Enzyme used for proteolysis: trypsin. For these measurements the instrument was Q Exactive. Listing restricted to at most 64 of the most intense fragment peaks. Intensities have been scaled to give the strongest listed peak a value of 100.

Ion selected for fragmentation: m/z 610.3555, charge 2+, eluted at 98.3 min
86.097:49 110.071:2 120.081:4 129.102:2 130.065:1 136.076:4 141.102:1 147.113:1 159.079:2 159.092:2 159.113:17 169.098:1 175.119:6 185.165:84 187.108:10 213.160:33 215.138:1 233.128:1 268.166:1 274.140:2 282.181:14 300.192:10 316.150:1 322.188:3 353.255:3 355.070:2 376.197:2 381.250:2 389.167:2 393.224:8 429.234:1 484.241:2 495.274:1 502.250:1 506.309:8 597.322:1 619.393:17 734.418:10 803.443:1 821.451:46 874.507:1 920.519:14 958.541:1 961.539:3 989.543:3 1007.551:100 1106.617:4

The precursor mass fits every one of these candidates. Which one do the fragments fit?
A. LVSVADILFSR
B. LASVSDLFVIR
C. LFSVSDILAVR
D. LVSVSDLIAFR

Answer: D, LVSVSDLIAFR. Ion matches (b and y): 7 for A, 2 for B, 2 for C and 12 for D.

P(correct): 0.99
Assignments:
175.119 y(1)
322.188 y(2)
393.224 y(3)
506.309 y(4)
619.393 y(5)
734.418 y(6)
821.451 y(7)
920.519 y(8)
1007.551 y(9)
1106.617 y(10)
213.160 b(2)
300.192 b(3)
376.197 y(3)-NH3
803.443 y(7)-H2O
989.543 y(9)-H2O
495.274 y(9)-H2O++
282.181 b(3)-H2O
381.250 b(4)-H2O
185.165 a(2)
159.113 int(VS-CO)
169.098 int(VS-H2O)
187.108 int(VS)
274.140 int(SVS)
316.150 int(SDL)
389.167 int(SVSD)
429.234 int(SDLI)
86.097 Imm-L/I
120.081 Imm-F